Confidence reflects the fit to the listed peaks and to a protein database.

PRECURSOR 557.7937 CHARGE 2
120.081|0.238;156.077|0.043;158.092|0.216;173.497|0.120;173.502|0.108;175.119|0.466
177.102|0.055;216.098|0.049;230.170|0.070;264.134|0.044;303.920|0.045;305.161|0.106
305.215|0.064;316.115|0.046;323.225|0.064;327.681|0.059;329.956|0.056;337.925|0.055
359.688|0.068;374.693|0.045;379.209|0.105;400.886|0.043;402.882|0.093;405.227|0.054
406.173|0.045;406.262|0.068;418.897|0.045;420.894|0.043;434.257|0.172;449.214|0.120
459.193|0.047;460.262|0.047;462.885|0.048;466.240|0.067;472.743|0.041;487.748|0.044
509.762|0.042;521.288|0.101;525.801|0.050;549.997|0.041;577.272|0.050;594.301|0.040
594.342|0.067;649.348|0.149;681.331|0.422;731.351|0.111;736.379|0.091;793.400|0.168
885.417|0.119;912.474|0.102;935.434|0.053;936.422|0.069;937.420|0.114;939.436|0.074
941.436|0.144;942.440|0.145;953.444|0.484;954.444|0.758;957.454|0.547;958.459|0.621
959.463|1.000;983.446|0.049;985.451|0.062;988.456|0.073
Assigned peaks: 175.119 (y1 +R) | 379.209 (y3 +GF) | 466.240 (y4 +S) | 594.301 (y5 +Q) | 681.331 (y6 +S) | 434.257 (b1 +[TMTpro]-E) | 521.288 (b2 +S) | 649.348 (b3 +Q) | 736.379 (b4 +S) | 793.400 (b5 +G) | 158.092 (y1-NH3) | 305.161 (y2-NH3) | 449.214 (y4-NH3) | 577.272 (y5-NH3) | 406.262 (a1) | 120.081 (imm(F)) | 305.215 (tag ion)
Best match: [TMTpro]-ESQSGFR (99%)
Modifications: a TMTpro tag on the N-terminus; Molecular formula: C41[13C]7H76N12[15N]2O16; Error: -1.0 ppm; Bonds covered: 6 of 6; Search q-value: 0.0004; Order not fixed by the main ion series: none

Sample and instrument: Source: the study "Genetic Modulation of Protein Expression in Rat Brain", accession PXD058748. The sample analysed here came from Rattus norvegicus. Sample details: material: whole brain. The digest was prepared with trypsin. Instrument used: Orbitrap Fusion. Fragmentation used: HCD.